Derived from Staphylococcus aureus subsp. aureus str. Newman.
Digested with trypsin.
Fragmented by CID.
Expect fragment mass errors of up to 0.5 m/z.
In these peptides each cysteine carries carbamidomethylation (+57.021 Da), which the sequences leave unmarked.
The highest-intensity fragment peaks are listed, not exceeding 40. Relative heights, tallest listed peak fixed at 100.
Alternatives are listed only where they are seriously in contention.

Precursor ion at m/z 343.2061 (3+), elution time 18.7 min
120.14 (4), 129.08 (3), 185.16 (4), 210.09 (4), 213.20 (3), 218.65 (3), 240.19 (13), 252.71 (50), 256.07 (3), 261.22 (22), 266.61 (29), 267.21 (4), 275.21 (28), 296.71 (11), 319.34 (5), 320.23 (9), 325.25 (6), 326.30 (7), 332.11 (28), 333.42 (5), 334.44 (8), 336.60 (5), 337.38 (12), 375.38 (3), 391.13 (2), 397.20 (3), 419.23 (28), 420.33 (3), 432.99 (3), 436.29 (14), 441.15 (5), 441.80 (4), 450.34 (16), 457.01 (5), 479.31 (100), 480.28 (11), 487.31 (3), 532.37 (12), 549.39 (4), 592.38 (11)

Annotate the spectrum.
- Imm-F, 120.14
- b4++, 218.65
- y5++, 240.19
- y3, 275.21
- y6++, 296.71
- b3-NH3, 320.23
- y4, 332.11
- b4-NH3, 419.23
- b4-NH3 iso1, 420.33
- b4, 436.29
- y9++, 450.34
- y5, 479.31
- y5 iso1, 480.28
- b5-NH3, 532.37
- b5, 549.39
- y6, 592.38

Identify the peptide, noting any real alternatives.
  KAHVIFGGAK (secure)